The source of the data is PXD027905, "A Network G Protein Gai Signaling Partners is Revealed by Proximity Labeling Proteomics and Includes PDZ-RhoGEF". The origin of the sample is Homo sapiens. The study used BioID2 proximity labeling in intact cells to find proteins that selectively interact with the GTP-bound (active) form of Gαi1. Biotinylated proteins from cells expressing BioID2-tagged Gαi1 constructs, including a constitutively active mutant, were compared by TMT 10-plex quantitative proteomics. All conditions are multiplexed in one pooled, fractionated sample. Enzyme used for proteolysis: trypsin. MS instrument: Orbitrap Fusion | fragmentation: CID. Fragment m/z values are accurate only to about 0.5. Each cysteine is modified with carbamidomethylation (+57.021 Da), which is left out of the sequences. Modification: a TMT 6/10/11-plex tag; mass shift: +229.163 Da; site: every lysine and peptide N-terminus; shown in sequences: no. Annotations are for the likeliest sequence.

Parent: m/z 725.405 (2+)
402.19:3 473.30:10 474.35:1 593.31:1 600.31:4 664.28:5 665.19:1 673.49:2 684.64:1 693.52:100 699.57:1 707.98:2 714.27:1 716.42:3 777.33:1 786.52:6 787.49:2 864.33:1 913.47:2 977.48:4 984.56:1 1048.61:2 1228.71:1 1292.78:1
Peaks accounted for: y2 = 473.30 | y4 = 673.49 | y5 = 786.52 | b2 = 402.19 | b4 = 664.28 | b5 = 777.33 | b7 = 977.48 | prec-H2O++ = 716.42 | y2 isotope = 474.35 | b4 isotope = 665.19 | y5 isotope = 787.49
First choice: GDM(ox)DISLPK
Posterior probability: 99%
Other contenders: none in contention
PTMs: oxidation on M3 | Molecular formula: C57[13C]8H110N12[15N]2O20S | Explained intensity: 25% | Backbone bonds with an ion: 4 of 8 | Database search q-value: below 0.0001 | Taxon: Homo sapiens | Precursor neutral mass: 1448.795 Da | Order taken from the database: G1-D2, M3-D4, S6-L7, P8-K9